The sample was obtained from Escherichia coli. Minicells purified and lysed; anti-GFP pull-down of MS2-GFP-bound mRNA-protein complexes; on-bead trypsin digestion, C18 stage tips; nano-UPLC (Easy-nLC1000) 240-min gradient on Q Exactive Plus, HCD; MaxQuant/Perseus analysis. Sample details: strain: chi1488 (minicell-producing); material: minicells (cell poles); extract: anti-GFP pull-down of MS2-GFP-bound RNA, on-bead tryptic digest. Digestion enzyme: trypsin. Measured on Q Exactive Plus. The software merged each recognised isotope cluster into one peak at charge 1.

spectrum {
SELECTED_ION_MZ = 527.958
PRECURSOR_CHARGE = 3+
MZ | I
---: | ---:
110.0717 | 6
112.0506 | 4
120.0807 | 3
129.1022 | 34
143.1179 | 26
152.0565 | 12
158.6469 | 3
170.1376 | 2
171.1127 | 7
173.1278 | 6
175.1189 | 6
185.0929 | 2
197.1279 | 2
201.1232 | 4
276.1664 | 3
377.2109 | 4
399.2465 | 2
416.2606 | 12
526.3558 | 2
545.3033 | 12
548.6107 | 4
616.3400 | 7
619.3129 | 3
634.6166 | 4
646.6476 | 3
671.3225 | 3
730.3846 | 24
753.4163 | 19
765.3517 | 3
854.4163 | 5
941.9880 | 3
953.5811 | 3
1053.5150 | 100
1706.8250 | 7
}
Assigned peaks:
143.12 → a2
171.11 → b2
175.12 → y1
377.21 → b7(2+)
416.26 → y3
545.30 → y4
616.34 → y5
730.38 → y6
753.42 → b7
Best hit: VAKPVEEVNAEIQR
Confidence: 0.99
Next best: none found
PTMs: none; Molecular formula: C68H116N20O23; Calculated mass: 1580.8522 Da; Explained intensity: 34%; Cleavages seen: 7 of 13; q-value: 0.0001; Source protein: Peptide deformylase (def, P0A6K5); Position in protein: 17-30; Organism: Escherichia coli